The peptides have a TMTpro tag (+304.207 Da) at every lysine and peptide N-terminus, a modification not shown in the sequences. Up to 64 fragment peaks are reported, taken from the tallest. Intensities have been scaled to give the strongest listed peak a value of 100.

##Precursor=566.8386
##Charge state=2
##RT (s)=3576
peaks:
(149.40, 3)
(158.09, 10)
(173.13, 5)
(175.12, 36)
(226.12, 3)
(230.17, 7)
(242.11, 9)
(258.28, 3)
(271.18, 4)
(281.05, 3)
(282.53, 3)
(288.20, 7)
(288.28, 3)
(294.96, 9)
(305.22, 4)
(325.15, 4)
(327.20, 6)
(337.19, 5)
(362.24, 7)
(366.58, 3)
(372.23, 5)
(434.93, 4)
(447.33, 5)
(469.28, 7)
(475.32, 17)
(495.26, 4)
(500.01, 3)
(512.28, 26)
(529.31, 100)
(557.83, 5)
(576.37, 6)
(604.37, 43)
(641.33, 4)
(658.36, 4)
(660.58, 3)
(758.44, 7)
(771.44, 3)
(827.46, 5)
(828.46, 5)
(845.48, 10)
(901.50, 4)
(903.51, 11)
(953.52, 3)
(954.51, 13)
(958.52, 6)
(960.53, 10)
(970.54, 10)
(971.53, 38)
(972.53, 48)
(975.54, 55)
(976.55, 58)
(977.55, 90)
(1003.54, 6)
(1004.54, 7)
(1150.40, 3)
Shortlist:
  GIEPGSLR [firm, 99%]
Modifications: only the fixed ones | Monoisotopic mass: 1131.6573 Da | Precursor mass error: +4.7 ppm | Intensity explained: 42% | Order taken from the database: P4-G5
Peaks accounted for: y1-NH3 (158.09), y1 (175.12), int PGS (242.11), y2-NH3 (271.18), y2 (288.20), intact tag (305.22), b1 (362.24), a2 (447.33), b2 (475.32), y5-NH3 (512.28), y5 (529.31), prec-H2O++ (557.83), a3 (576.37), b3 (604.37), y6-NH3 (641.33), y6 (658.36), b5 (758.44), y7 (771.44), b6-H2O (827.46), b6-H2O M+1 (828.46), b6 (845.48)

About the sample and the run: Sample organism: Mus musculus. Sample conditions: run type: fraction series; material: hippocampus; fraction: 34. Digestion protease: trypsin. The instrument in this experiment was Orbitrap Exploris 480; ions were fragmented by HCD.